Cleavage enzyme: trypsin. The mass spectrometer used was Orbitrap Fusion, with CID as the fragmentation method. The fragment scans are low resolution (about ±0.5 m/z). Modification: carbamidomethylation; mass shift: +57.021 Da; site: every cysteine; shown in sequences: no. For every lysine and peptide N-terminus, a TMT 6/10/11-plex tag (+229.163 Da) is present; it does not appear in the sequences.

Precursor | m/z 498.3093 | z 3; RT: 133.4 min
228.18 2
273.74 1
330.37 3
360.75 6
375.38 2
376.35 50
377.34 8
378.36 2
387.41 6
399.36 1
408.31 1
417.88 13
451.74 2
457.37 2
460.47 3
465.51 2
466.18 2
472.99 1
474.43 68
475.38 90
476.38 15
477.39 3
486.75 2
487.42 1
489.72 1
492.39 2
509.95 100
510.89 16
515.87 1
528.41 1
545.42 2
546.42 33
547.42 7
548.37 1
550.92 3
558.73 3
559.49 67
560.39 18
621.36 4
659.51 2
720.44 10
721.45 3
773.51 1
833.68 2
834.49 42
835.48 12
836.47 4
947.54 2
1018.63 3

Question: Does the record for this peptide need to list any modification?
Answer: No, none.

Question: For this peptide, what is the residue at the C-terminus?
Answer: That is lysine (K).

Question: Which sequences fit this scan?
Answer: YDLVNLAVK, probability 99%

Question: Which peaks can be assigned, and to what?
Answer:
376.35 → y1
475.38 → y2
546.42 → y3
659.51 → y4
330.37 → y4²⁺
773.51 → y5
387.41 → y5²⁺
621.36 → b3
720.44 → b4
360.75 → b4²⁺
834.49 → b5
417.88 → b5²⁺
947.54 → b6
474.43 → b6²⁺
1018.63 → b7
509.95 → b7²⁺
559.49 → b8²⁺
465.51 → b6-H2O²⁺
377.34 → y1+i
476.38 → y2+i
547.42 → y3+i
721.45 → b4+i
835.48 → b5+i

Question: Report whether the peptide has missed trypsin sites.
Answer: No site was missed.

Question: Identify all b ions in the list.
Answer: b3, b4, b5, b6, b7 and b8.